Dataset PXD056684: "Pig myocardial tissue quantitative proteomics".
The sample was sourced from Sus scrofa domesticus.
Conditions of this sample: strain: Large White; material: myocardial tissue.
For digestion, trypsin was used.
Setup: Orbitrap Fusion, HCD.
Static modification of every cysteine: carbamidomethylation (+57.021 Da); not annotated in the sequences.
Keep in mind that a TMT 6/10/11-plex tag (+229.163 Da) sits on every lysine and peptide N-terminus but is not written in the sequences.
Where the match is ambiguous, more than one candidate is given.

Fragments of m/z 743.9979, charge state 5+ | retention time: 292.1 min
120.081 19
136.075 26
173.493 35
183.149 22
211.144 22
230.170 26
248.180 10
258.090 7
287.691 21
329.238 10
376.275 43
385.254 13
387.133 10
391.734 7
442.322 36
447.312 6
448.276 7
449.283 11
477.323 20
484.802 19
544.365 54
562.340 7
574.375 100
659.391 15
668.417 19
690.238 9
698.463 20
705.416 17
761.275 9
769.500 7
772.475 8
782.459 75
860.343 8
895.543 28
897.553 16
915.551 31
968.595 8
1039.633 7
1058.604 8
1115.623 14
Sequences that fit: {"VLPENIYGIGEPCETSDAVLVSEVPLMPTK": "90%"}
Calculated monoisotopic mass: 3714.9506 Da
Cleavages seen: 12 of 29
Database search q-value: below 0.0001
Observed mass: 3714.953 Da
Residues the ladder does not order: P3-E4, I9-V24, P25-L26
Annotated peaks:
120.081 19 ?
136.075 26 imm Y
173.493 35 ?
183.149 22 int(LP-CO)
211.144 22 int(LP)
230.170 26 intact tag
248.180 10 ?
258.090 7 int(PC)
287.691 21 y3^2
329.238 10 b1
376.275 43 y1
385.254 13 ?
387.133 10 int(EPC)
391.734 7 ?
442.322 36 b2
447.312 6 ?
448.276 7 ?
449.283 11 ?
477.323 20 y2
484.802 19 ?
544.365 54 ?
562.340 7 ?
574.375 100 y3
659.391 15 ?
668.417 19 b4
690.238 9 int(PCETSD)
698.463 20 ?
705.416 17 y4
761.275 9 ?
769.500 7 ?
772.475 8 ?
782.459 75 b5
860.343 8 ?
895.543 28 b6
897.553 16 ?
915.551 31 y6
968.595 8 ?
1039.633 7 ?
1058.604 8 b7
1115.623 14 b8